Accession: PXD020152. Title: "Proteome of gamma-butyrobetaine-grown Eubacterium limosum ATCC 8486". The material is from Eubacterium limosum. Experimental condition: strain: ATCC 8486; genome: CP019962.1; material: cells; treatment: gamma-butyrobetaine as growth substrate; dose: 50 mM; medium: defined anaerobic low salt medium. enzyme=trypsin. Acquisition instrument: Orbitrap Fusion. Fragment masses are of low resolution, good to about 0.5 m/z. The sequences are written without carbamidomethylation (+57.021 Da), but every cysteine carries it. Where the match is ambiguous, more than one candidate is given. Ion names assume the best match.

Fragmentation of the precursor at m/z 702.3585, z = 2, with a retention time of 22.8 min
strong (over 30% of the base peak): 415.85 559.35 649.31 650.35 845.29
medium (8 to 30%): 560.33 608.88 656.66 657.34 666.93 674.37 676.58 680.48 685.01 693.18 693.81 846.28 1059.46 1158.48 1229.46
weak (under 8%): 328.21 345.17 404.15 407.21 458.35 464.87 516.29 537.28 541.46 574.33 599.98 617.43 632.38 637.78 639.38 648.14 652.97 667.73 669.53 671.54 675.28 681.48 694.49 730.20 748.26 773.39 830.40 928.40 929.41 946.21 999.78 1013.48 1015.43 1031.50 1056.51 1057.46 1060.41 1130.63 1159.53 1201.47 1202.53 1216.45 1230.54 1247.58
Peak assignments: [(415.85, "y7(2+)"), (559.35, "y5"), (845.29, "b8"), (846.28, "b8 isotope"), (1229.46, "b12"), (693.18, "precursor-H2O(2+)"), (657.34, "y6-NH3"), (560.33, "y5 isotope"), (1158.48, "b11"), (1059.46, "b10"), (674.37, "y6"), (537.28, "y10(2+)"), (1230.54, "b12 isotope"), (1056.51, "y10-NH3"), (830.40, "y7"), (1159.53, "b11 isotope"), (1060.41, "b10 isotope"), (345.17, "y3"), (458.35, "y4"), (574.33, "b6"), (328.21, "y3-NH3"), (1057.46, "y10-NH3 isotope"), (730.20, "b7"), (1031.50, "a10"), (1216.45, "y11-NH3")]
Suggested sequence: GICGADRDTIVAR
Probability correct: 99%
Modifications: only the fixed ones | Formula: C56H98N20O20S | Monoisotopic mass: 1402.6987 Da | Error: +2.7 ppm | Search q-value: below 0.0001 | Order taken from the database: G1-C3, G4-D6